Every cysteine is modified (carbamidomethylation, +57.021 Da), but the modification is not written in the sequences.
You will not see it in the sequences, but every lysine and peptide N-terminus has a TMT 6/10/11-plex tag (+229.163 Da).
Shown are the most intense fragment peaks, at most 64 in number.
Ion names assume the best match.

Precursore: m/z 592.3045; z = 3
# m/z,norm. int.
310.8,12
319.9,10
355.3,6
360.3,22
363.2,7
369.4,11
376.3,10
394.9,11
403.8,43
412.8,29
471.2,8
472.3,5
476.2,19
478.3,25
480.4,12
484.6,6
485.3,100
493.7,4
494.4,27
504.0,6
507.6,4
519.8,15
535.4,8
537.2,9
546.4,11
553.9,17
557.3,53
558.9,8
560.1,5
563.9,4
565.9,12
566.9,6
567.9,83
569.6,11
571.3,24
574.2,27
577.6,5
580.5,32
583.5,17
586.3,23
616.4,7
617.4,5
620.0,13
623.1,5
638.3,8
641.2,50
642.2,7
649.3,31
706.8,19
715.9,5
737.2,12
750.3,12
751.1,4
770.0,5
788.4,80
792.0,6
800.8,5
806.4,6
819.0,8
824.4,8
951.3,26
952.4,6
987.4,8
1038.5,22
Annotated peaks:
319.9: b4^2
363.2: y3
369.4: b5^2
394.9: y6^2
403.8: b6-18^2
412.8: b6^2
476.2: y7^2
478.3: y4
485.3: b7-18^2
494.4: b7^2
519.8: y8^2
537.2: b3
558.9: b8-18^2
567.9: b8^2
569.6: y9^2
586.3: p-18^3
620.0: y10^2
638.3: b4
641.2: y5
642.2: y5+i
649.3: b9^2
706.8: b10^2
750.3: b11^2
788.4: y6
792.0: b12-18^2
824.4: b6
1038.5: y8
Peptide call: HAVTVSYFYDSTR, probability 99%
Chemical formula: C78[13C]4H120N19[15N]O24; Mass error: +1.6 ppm; Matched intensity: 62%; Protein: Homer protein homolog 1 (Homer1, Q9Z2Y3); Protein's organism: Mus musculus

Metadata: Sample organism: Mus musculus. Digestion was done with trypsin. The method of fragmentation was CID. Fragment tolerance: 0.5 m/z.